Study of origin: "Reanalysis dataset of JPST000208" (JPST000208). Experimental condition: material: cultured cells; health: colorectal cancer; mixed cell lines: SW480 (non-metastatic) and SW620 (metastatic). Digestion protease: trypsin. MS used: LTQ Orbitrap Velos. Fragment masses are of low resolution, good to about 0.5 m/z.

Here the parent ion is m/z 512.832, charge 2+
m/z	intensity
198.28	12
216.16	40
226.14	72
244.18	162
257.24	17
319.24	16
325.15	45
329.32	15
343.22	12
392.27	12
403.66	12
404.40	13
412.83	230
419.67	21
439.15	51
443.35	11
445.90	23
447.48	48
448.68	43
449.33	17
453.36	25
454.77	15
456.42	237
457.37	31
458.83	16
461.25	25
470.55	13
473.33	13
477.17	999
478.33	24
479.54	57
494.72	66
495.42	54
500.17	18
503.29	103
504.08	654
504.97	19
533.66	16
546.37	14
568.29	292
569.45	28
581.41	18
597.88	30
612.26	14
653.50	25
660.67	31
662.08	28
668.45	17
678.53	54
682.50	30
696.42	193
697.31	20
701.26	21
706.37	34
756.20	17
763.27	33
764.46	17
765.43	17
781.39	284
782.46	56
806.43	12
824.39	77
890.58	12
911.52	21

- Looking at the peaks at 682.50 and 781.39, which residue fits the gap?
  The gap is 98.89, which matches valine (V), residue mass 99.07.

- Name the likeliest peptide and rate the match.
  1. ISKKPQVPK (very high)

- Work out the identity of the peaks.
  y2-H2O 226.14
y2 244.18
y3-H2O 325.15
y7++ 412.83
b4-H2O 439.15
y8++ 456.42
parent-H2O++ 504.08
y5 568.29
y5 iso1 569.45
b6 682.50
y6 696.42
y6 iso1 697.31
b7 781.39
b7 iso1 782.46
y7 824.39
y8 911.52

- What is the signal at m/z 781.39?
  Ion b7 is the peak at m/z 781.39: the first 7 residues (ISKKPQV), charge 1+.

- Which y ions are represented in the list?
  y2, y5, y6, y7 and y8.